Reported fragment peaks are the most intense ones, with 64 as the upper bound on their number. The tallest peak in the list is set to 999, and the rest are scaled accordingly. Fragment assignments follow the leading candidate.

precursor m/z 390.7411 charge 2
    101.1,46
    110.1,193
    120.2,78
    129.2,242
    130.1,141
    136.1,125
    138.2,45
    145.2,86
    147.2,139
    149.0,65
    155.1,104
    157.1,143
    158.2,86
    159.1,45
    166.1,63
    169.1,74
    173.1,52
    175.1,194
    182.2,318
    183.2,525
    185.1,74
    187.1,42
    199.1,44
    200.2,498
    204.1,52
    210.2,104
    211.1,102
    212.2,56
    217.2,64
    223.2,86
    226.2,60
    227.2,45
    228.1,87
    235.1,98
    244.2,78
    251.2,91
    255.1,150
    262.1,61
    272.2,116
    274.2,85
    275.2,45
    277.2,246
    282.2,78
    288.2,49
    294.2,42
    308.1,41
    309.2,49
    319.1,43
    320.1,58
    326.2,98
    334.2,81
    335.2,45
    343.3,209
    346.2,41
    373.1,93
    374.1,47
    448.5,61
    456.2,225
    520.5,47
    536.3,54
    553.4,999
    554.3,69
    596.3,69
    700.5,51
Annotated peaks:
  175.1 y_1 +R
  272.2 y_2 +P
  343.3 y_3 +A
  456.2 y_4 +L
  553.4 y_5 +P
  277.2 y_5++
  228.1 b_2 +QV
  157.1 y_1-H2O
  255.1 y_2-NH3
  326.2 y_3-NH3
  536.3 y_5-NH3
  210.2 b_2-H2O
  308.1 b_3-NH3
  101.1 a_1
  200.2 a_2
  554.3 y_5 isotope
Possible identities:
- QVPLAPR | firm, 99%
Elemental formula: C35H61N11O9
Precursor mass error: +2.9 ppm
Intensity explained: 43%
Precursor neutral mass: 779.468 Da

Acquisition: Digestion was done with trypsin. Measurements were performed with Orbitrap Fusion Lumos as the instrument. Fragments were measured at unit resolution, so match them within 0.5 m/z.